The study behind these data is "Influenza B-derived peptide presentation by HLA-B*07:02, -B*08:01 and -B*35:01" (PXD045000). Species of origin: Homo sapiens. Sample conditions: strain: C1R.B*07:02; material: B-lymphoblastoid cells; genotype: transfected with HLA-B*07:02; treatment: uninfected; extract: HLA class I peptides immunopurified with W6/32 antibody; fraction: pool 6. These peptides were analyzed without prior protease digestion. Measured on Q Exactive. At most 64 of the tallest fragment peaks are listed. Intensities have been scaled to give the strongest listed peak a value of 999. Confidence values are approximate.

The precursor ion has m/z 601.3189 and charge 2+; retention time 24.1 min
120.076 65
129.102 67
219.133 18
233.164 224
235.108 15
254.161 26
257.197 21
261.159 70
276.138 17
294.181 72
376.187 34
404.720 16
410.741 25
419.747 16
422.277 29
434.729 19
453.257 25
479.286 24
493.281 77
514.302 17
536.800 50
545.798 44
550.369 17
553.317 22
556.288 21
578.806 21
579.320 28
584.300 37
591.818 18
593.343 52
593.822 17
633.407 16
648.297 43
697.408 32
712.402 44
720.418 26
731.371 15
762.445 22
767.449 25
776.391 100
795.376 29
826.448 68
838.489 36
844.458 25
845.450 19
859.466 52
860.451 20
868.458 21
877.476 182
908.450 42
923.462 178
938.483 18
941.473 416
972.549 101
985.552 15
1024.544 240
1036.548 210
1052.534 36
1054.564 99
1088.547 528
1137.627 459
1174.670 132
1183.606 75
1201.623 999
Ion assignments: 294.18 is y(2) +KF, 422.28 is y(3) +K, 550.37 is y(4) +K, 697.41 is y(5) +M(+15.99), 826.45 is y(6) +E, 941.47 is y(7) +D, 1088.55 is y(8) +F, 261.16 is b(2) +IF, 376.19 is b(3) +D, 908.45 is b(7), 1036.55 is b(8) +K, 633.41 is y(5)-CH4SO, 762.45 is y(6)-CH4SO, 404.72 is y(6)-H2O(2+), 877.48 is y(7)-CH4SO, 923.46 is y(7)-H2O, 1024.54 is y(8)-CH4SO, 844.46 is b(7)-CH4SO, 972.55 is b(8)-CH4SO, 233.16 is a(2), 1201.62 is parent
Leading candidate: IFDEM(+15.99)KKKF - very strong
Mods: oxidation on M5 | Calculated mass: 1200.6213 Da | Mass error: +1.6 ppm | Explained intensity: 64% | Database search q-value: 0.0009 | Protein: Ubiquitin carboxyl-terminal hydrolase 47 (USP47, Q96K76) | Residues: 23-31 | Measured neutral mass: 1200.623 Da